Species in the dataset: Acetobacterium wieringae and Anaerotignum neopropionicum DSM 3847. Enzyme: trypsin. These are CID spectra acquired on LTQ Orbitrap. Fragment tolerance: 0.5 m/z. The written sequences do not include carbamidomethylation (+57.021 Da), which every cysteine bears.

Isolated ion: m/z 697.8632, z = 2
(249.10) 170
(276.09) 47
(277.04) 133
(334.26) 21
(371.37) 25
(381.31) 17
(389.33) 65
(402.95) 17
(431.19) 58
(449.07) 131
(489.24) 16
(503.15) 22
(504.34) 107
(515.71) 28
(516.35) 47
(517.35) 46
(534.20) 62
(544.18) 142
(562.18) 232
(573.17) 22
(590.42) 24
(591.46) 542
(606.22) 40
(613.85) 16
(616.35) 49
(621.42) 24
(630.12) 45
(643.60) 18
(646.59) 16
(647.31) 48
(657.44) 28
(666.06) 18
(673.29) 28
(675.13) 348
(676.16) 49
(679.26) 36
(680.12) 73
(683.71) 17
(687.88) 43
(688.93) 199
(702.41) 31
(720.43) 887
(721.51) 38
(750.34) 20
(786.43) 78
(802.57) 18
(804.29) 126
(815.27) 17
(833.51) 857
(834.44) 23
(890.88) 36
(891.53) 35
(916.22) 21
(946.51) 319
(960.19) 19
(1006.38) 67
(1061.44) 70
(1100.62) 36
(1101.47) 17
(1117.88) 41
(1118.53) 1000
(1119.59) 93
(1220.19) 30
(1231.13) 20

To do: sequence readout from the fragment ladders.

The uncharged mass of the precursor at m/z 697.8632 (2+) is 1393.712 Da.

y ions in order from the C-terminus, measured from water plus a proton (19.018):
y2 276.09: +257.07 = a gap that could be A + W, or C(+57.02) + P, or E + K/Q, or R + T
y3 389.33: +113.24 = L/I
y4 504.34: +115.01 = D
y5 591.46: +87.12 = S
y6 720.43: +128.97 = E
y7 833.51: +113.08 = L/I
y8 946.51: +113.00 = L/I
y9 1061.44: +114.93 = D
y10 1118.53: +57.09 = G
Beyond the last y ion, up to the whole peptide (MH+): 276.19 = a gap that could be E + F, or E + M(+15.99), or L/I + Y

b ladder, read from the N-terminal end, beginning with a proton (1.007):
b2 277.04: +276.03 = a gap that could be E + F, or E + M(+15.99), or L/I + Y
b3 334.26: +57.22 = G
b4 449.07: +114.81 = D
b5 562.18: +113.11 = L/I
b6 675.13: +112.95 = L/I
b7 804.29: +129.16 = E
b8 891.53: +87.24 = S
b9 1006.38: +114.85 = D
Delta (MH+ - H2O - last b): 370.33 = a gap that this step does not resolve

These steps get as far as <gap 276.03>GDLLESDL<gap 257.07>, leaving the gaps open. L = Leu or Ile.

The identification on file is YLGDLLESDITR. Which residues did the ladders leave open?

276.03 Da is YL, whose residues add up to 276.147.
257.07 Da is TR, whose residues add up to 257.149.
The peptide's calculated mass is 1393.709 Da.

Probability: 0.99
Labelled peaks: a2 249.10 | y2 276.09 | b2 277.04 | b3 334.26 | y3 389.33 | b4-H2O 431.19 | b4 449.07 | y4 504.34 | a5 534.20 | b5-H2O 544.18 | b5 562.18 | y5-H2O 573.17 | y5 591.46 | y11++ 616.35 | a6 647.31 | b6-H2O 657.44 | b6 675.13 | b6 M+1 676.16 | prec-H2O++ 688.93 | y6-H2O 702.41 | y6 720.43 | y6 M+1 721.51 | b7-H2O 786.43 | b7 804.29 | y7 833.51 | y7 M+1 834.44 | b8 891.53 | y8 946.51 | b9 1006.38 | y9 1061.44 | y10-H2O 1100.62 | y10 1118.53